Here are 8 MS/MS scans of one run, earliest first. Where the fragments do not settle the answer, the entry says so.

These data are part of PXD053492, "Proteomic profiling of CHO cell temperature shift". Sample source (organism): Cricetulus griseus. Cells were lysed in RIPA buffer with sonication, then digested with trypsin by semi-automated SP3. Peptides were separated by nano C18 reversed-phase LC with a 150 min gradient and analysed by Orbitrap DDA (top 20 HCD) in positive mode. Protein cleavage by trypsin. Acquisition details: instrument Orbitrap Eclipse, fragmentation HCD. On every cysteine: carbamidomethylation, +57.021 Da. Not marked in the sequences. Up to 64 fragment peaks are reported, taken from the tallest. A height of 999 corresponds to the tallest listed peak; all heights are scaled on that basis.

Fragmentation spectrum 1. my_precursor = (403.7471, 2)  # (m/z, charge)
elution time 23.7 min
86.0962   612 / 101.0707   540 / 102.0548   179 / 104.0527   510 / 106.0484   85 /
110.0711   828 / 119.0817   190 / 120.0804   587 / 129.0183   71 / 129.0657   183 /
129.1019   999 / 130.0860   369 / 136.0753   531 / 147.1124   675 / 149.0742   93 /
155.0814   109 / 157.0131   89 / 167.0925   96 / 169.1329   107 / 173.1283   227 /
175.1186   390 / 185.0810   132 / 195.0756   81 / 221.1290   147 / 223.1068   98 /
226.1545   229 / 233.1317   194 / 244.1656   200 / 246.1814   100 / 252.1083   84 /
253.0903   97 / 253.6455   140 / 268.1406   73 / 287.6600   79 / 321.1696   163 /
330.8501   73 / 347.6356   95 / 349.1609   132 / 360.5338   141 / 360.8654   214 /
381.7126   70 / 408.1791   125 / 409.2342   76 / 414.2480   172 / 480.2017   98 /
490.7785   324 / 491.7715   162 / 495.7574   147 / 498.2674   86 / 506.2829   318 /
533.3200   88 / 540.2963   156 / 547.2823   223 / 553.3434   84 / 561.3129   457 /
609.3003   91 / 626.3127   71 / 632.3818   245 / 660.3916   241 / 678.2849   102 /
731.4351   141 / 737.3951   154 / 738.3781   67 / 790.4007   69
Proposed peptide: no confident match

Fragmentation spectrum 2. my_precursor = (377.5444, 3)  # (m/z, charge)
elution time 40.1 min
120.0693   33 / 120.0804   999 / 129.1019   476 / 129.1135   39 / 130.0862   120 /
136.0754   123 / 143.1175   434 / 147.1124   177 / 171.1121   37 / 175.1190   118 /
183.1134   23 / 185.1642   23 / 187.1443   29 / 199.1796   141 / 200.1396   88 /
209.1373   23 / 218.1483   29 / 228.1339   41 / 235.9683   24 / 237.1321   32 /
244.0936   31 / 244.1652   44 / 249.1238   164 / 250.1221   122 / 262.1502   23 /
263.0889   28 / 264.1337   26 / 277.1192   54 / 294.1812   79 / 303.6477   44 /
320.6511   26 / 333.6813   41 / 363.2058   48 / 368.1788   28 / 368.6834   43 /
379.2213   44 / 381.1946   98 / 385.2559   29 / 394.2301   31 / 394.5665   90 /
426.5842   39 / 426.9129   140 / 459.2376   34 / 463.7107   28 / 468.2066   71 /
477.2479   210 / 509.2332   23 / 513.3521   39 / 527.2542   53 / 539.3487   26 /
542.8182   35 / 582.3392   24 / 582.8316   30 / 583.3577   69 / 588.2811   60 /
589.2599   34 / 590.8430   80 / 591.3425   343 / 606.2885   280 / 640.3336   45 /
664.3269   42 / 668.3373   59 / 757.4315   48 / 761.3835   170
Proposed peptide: unidentified

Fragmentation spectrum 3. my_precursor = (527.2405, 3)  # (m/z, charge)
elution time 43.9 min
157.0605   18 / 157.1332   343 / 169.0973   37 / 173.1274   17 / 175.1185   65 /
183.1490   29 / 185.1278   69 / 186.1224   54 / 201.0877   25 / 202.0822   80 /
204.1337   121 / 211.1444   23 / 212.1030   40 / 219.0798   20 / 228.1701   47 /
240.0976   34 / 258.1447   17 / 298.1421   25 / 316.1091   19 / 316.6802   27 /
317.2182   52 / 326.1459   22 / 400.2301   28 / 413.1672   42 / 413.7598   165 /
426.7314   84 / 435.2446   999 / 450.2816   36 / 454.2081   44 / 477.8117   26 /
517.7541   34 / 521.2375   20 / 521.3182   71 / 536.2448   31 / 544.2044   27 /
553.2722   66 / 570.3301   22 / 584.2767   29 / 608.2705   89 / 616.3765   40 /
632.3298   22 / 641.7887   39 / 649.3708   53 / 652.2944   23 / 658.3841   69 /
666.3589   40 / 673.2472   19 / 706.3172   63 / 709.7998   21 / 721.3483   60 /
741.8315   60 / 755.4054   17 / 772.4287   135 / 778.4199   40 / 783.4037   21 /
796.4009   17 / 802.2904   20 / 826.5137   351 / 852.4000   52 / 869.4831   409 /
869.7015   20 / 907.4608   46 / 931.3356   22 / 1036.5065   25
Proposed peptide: not identified

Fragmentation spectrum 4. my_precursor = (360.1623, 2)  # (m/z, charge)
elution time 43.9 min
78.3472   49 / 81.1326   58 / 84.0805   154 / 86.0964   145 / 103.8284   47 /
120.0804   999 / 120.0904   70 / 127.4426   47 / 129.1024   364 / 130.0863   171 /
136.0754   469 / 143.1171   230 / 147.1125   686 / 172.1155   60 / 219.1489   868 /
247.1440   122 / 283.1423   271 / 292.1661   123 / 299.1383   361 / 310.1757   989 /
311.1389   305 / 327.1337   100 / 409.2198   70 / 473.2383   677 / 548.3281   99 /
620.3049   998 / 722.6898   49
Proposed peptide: unknown

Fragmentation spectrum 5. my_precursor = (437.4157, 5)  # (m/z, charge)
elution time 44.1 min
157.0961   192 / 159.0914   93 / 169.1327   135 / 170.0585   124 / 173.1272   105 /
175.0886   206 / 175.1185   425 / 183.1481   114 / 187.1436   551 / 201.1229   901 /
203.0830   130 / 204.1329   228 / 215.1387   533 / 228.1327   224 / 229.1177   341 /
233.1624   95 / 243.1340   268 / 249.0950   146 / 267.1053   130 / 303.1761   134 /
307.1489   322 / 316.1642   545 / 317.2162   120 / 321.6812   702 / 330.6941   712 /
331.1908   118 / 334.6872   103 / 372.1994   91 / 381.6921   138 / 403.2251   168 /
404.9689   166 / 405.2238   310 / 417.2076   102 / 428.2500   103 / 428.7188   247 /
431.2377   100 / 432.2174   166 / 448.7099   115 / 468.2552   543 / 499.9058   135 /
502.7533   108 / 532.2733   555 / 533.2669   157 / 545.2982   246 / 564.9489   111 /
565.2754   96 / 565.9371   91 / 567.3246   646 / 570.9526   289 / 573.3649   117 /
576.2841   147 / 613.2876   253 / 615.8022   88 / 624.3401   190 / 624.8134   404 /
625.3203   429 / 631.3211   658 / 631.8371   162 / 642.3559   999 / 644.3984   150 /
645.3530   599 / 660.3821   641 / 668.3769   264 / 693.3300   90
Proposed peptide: no peptide assigned
Seems to contain ions of: RPVDVTPLEQR (3+, m/z 437.24): y1 175.1185, y2 303.1761, y3 432.2174, b4 468.2552, b5 567.3246, y5 642.3559, b6 668.3769

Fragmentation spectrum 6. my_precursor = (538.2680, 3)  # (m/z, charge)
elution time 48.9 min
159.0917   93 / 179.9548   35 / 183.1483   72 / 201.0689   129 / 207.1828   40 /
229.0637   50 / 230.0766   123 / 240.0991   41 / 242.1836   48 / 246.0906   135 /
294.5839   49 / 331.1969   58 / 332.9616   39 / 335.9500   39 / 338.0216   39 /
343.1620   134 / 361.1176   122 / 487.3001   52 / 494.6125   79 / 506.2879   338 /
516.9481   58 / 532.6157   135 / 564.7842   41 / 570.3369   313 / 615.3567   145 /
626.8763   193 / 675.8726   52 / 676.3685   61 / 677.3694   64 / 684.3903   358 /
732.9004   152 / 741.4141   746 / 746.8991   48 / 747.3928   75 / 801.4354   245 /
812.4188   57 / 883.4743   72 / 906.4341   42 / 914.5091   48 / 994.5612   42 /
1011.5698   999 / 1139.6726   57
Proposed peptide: unidentified

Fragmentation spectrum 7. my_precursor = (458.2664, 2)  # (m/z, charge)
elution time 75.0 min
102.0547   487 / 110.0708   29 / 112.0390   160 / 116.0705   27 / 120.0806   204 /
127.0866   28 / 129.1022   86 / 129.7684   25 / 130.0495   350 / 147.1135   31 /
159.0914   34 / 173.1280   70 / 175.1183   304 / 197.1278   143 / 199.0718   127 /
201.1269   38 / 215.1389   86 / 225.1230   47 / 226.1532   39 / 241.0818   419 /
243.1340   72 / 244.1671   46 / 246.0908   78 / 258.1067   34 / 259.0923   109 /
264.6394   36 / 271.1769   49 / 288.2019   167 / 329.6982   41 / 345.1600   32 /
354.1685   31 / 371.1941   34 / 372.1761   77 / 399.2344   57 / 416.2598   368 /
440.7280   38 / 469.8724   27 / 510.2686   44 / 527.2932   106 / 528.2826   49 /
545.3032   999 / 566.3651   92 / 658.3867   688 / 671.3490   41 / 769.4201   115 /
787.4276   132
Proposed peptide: KELEQLR
Confidence: 80%
Competing matches: KELELQR, 15%
Assigned peaks (best match):
y1 +R: 175.1183
y2 +L: 288.2019
y3 +Q: 416.2598
y4 +E: 545.3032
y5 +L: 658.3867
y5++: 329.6982
y6 +E: 787.4276
y2-NH3: 271.1769
y3-NH3: 399.2344
y4-H2O: 527.2932
y4-NH3++: 264.6394
y6-H2O: 769.4201
internal-EL-CO: 215.1389
internal-EL-H2O: 225.1230
internal-EL: 243.1340
internal-EQ: 258.1067
internal-LEQ: 371.1941
internal-ELE: 372.1761
imm. E: 102.0547

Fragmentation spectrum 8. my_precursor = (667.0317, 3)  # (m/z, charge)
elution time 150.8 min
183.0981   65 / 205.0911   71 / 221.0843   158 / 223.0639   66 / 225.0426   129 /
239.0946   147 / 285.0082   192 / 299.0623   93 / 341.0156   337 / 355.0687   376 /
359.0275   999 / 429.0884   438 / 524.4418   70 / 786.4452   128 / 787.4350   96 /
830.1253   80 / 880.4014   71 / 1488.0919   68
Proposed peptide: none found